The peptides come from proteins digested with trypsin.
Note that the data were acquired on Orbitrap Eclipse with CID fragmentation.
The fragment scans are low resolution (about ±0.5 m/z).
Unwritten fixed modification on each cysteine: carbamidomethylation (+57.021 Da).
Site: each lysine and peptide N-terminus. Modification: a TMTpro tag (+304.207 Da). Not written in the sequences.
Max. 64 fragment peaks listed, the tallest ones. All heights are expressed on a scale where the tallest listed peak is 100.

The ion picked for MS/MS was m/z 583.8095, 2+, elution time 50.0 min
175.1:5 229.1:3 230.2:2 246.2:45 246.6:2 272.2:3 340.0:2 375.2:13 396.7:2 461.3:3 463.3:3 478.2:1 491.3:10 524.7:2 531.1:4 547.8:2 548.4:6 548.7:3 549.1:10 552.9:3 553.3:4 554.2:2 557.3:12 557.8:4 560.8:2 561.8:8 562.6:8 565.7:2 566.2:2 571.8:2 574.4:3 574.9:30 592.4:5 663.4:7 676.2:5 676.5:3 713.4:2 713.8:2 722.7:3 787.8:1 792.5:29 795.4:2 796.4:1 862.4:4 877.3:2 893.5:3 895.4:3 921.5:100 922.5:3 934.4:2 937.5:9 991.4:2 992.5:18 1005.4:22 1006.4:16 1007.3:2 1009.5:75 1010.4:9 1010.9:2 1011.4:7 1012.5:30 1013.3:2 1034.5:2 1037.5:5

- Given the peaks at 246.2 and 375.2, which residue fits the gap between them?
  Gap of 129.0 observed, consistent with residue mass 129.0 for glutamate (E).

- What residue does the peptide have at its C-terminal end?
  Arginine (R).

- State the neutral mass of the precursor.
  By the relation M = (m/z − 1.00728) × 2, M is 1165.604 Da.

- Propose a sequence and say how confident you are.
  WTAEEAR (prob. 0.99)

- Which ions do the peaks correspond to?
  921.5: b5, 246.2: y2, 574.9: prec-H2O(2+), 792.5: b4, 992.5: b6, 375.2: y3, 557.3: y5-H2O, 491.3: b1, 663.4: b3, 175.1: y1, 592.4: b2, 463.3: a1, 229.1: y2-NH3, 893.5: a5, 574.4: b2-H2O, 922.5: b5 iso1

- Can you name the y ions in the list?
  y1, y2 and y3.

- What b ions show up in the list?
  b1, b2, b3, b4, b5 and b6.

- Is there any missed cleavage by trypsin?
  None present.

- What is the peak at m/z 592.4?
  The ion at m/z 592.4 is b2, corresponding to the first 2 residues (WT), charge 1+.